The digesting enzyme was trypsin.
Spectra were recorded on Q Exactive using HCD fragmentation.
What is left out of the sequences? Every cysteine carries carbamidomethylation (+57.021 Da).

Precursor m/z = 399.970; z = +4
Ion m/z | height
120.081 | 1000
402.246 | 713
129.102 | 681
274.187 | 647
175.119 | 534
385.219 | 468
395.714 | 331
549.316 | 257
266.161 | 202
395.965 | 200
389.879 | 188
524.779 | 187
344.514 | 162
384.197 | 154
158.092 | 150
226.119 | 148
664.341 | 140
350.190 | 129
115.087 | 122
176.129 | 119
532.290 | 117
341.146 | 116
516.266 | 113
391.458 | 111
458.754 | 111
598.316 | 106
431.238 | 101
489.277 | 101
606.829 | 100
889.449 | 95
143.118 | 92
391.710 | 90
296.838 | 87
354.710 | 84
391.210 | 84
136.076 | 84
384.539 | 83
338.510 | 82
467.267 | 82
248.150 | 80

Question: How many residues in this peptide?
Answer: Number of residues: 13.

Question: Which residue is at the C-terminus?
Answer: Arginine (R)

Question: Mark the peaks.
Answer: 175.119 [y1]; 274.187 [y2]; 402.246 [y3]; 549.316 [y4]; 664.341 [y5]; 889.449 [y7]; 266.161 [b2]; 354.710 [b6^2+]; 467.267 [b8^2+]; 524.779 [b9^2+]; 350.190 [b9^3+]; 598.316 [b10^2+]; 158.092 [y1-NH3]; 385.219 [y3-NH3]; 532.290 [y4-NH3]; 248.150 [b2-H2O]; 458.754 [b8-NH3^2+]; 516.266 [b9-NH3^2+]; 395.714 [precursor-NH3^4+]; 226.119 [int PQ]; 341.146 [int PQD]; 120.081 [Imm-F]; 395.965 [precursor-NH3^4+ isotope]

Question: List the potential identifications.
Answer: HKLSNKPQDFQVR (99%)

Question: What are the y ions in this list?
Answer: y1, y2, y3, y4, y5 and y7.

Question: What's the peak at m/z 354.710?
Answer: The peak at m/z 354.710 comes from b6^2+, that is, the first 6 residues (HKLSNK), charge 2+.

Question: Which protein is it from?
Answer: C2 domain-containing protein (NEMVEDRAFT_v1g50268, A7SHC0), residues 8 to 20.

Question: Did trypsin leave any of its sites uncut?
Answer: 1, located after K2.